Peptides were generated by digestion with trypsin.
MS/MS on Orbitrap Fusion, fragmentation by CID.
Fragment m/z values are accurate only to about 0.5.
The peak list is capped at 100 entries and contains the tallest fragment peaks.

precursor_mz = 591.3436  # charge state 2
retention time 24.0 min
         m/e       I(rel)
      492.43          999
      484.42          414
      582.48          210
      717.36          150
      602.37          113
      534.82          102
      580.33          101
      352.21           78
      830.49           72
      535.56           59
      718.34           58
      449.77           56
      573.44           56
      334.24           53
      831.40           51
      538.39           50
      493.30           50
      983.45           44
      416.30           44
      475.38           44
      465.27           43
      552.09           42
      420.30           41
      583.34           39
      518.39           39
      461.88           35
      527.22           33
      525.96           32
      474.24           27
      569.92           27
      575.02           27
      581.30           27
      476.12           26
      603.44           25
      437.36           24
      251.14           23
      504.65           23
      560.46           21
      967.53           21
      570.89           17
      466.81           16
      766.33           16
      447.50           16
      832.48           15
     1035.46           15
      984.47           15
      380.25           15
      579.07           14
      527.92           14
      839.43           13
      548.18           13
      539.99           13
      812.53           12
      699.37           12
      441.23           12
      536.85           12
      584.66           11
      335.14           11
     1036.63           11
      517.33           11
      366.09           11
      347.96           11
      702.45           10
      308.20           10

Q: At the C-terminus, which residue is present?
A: That is lysine (K).

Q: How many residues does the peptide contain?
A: The peptide is 10 residues long.

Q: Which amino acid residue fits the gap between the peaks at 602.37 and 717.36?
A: The separation is 114.99, consistent with aspartate (D) at residue mass 115.03.

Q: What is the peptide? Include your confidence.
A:
#1 ITHLDGERIK, firm

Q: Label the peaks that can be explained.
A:
b3-18: 334.24
b3: 352.21
y3: 416.30
a4: 437.36
b4: 465.27
y8(2+): 484.42
y9(2+): 534.82
b5: 580.33
b5 iso1: 581.30
precursor-18(2+): 582.48
y5: 602.37
y5 iso1: 603.44
y6: 717.36
y6 iso1: 718.34
y7: 830.49
y8: 967.53

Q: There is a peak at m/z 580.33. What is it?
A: m/z 580.33 is identified as b5, representing the first 5 residues (ITHLD), charge 1+.

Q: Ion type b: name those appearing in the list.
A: b3, b4 and b5.

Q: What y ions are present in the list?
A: y3, y5, y6, y7, y8 and y9.

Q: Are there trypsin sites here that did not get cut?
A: Number missed: 1, directly after R8.